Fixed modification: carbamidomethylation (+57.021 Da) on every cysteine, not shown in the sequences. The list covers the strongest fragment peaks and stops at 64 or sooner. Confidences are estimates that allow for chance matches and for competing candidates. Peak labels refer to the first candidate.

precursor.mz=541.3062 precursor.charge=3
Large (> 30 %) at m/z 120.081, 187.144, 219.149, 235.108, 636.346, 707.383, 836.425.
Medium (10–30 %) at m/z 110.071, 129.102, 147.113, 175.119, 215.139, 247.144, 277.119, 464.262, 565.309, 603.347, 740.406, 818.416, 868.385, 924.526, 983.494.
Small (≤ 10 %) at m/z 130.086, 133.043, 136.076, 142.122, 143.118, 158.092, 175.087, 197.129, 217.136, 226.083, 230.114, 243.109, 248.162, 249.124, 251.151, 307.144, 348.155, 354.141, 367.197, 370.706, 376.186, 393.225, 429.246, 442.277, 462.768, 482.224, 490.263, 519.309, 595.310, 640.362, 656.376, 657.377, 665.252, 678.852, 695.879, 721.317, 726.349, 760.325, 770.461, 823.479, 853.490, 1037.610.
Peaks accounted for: 175.12 [y1 +R], 490.26 [y4 +EVS], 603.35 [y5 +L], 740.41 [y6 +H], 370.71 [y6^2+], 853.49 [y7 +L], 924.53 [y8 +A], 462.77 [y8^2+], 1037.61 [y9 +L], 519.31 [y9^2+], 640.36 [y11^2+ +NQ], 215.14 [b2 +IT], 158.09 [y1-NH3], 695.88 [y12-NH3^2+], 197.13 [b2-H2O], 187.14 [a2], 110.07 [imm H]
Proposed peptides:
* ITQNQLALHLEVSR (0.99)
PTMs: none; Chemical formula: C70H120N22O22; Share of listed intensity explained: 19%; Cleavages seen: 9 of 13; From protein: Repressor LexA (lexA, A0A857DGG8); Residues: 16-29; Neutral mass: 1620.897 Da; Order taken from the database: I1-T2, N4-Q5, E11-S13
Probable second peptide in the scan: VFEAATAFAR (2+, m/z 541.79): 247.14 [b2], 376.19 [b3], 393.23 [y3], 464.26 [y4], 565.31 [y5], 636.35 [y6], 707.38 [y7], 836.43 [y8], 983.49 [y9]

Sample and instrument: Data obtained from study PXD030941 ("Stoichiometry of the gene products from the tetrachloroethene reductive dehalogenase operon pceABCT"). Material from Dehalobacter restrictus was analysed. Cleavage enzyme: trypsin. These are HCD spectra acquired on Orbitrap Exploris 480.